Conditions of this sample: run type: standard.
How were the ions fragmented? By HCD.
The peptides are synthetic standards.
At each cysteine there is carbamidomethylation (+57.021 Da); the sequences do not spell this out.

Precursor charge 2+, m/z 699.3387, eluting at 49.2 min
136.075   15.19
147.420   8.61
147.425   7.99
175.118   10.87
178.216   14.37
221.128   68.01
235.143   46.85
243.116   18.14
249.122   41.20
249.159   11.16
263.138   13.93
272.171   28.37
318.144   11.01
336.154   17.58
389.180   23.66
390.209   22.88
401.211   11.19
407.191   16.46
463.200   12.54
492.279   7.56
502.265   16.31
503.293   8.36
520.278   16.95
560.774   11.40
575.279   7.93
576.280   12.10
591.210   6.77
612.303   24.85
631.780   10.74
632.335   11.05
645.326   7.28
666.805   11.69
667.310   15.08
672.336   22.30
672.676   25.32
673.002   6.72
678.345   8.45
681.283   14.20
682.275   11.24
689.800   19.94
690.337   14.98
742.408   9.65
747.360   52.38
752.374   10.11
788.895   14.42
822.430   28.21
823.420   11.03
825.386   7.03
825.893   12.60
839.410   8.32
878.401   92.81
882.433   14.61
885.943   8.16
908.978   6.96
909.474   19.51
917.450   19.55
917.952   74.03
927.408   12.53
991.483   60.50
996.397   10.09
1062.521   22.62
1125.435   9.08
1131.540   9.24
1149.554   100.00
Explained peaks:
ion	m/z
y10	1149.554
y7	878.401
a2	221.128
y8	991.483
y6	747.360
b2	249.122
b4-H2O	389.180
y3	390.209
y9	1062.521
b3	336.154
b5	520.278
b4	407.191
b5-H2O	502.265
p-H2O 2+	690.337
y5	632.335
b3-H2O	318.144
y1	175.118
y10-H2O	1131.540
y4	503.293
y10 2+	575.279
a5	492.279
Rank 1: TFSALMDELSQR
Reliability: 99%
Alternative assignments: none
Mods: none; Calculated mass: 1396.6657 Da; Bond coverage: 9 of 11; Order taken from the database: T1-F2, S10-Q11